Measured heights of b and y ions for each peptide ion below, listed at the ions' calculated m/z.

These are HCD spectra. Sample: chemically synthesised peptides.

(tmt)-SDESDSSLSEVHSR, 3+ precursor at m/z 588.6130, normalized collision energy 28
[
> 175.119 140 y1
> 249.643 40 y4++
> 262.151 120 y2
> 314.164 30 y5++
> 357.680 210 y6++
> 399.210 290 y3
> 414.222 190 y7++
> 432.229 70 b2
> 457.738 90 y8++
> 498.278 280 y4
> 501.254 170 y9++
> 561.272 160 b3
> 627.321 330 y5
> 648.304 90 b4
> 714.353 1000 y6
> 751.844 90 b12++
> 763.331 270 b5
> 827.437 200 y7
> 850.363 140 b6
> 914.469 100 y8
> 937.395 370 b7
> 1050.479 60 b8
]

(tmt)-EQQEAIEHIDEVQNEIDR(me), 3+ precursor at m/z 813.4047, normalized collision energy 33
[
> 189.135 280 y1
> 359.213 40 b1
> 417.246 60 y3
> 487.271 60 b2
> 597.801 1000 b8++
> 615.330 70 b3
> 654.343 270 b9++
> 660.331 140 y5
> 691.339 360 y11++
> 711.857 440 b10++
> 744.373 230 b4
> 755.860 90 y12++
> 776.378 480 b11++
> 788.390 280 y6
> 812.402 70 y13++
> 815.410 420 b5
> 825.912 220 b12++
> 847.921 70 y14++
> 887.458 230 y7
> 889.942 130 b13++
> 928.494 290 b6
> 946.963 50 b14++
> 1011.484 50 b15++
> 1016.501 270 y8
> 1057.536 880 b7
> 1125.540 60 b17++
> 1131.528 850 y9
> 1194.595 50 b8
> 1244.612 390 y10
> 1381.671 100 y11
]

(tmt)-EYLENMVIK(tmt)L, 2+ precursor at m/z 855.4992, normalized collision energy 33
[
> 359.213 740 b1
> 489.360 760 y2
> 522.276 540 b2
> 602.444 510 y3
> 635.360 370 b3
> 701.512 260 y4
> 764.403 490 b4
> 789.952 1000 b9++
> 832.553 240 y5
> 878.446 380 b5
> 946.596 230 y6
> 1009.486 350 b6
> 1075.638 240 y7
> 1108.555 430 b7
> 1188.722 120 y8
> 1221.639 260 b8
> 1351.786 220 y9
]